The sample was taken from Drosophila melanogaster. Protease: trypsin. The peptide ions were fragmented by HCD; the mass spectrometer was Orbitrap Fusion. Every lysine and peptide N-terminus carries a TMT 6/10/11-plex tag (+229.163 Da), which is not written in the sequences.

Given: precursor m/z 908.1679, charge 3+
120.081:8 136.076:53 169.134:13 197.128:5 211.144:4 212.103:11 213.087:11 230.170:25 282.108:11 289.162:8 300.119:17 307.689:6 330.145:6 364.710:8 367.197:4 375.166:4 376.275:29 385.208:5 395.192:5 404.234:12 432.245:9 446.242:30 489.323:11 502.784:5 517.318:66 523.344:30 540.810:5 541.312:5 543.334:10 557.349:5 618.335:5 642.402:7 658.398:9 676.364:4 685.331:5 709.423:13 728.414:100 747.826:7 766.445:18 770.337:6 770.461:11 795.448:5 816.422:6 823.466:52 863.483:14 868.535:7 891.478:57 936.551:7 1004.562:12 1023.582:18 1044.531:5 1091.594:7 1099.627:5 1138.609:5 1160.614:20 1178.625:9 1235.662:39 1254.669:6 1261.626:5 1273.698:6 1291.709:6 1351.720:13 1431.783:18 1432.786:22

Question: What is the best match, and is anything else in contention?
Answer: SSLPNYLSSLPVPDSIGGWFK
Confidence in the match: almost certain

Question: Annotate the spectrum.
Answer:
120.08: F immonium
136.08: Y immonium
169.13: internal PV-CO
197.13: internal PV
211.14: internal LP
212.10: internal PN
213.09: internal PD
230.17: whole tag
282.11: internal PDS-H2O
300.12: internal PDS
375.17: internal PNY
376.28: y(1)
385.21: internal SSLP
404.23: b(2)
489.32: a(3)
517.32: b(3)
523.34: y(2)
618.34: y(9)(2+)
709.42: y(3)
728.41: b(5)
766.45: y(4)
823.47: y(5)
863.48: a(6)
891.48: b(6)
936.55: y(6)
1004.56: b(7)
1023.58: y(7)
1091.59: b(8)
1138.61: y(8)
1160.61: b(9)-H2O
1178.63: b(9)
1235.66: y(9)
1273.70: b(10)-H2O
1291.71: b(10)
1431.78: y(11)
1432.79: y(11) iso1

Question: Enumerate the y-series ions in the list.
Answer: y1, y2, y3, y4, y5, y6, y7, y8, y9 and y11.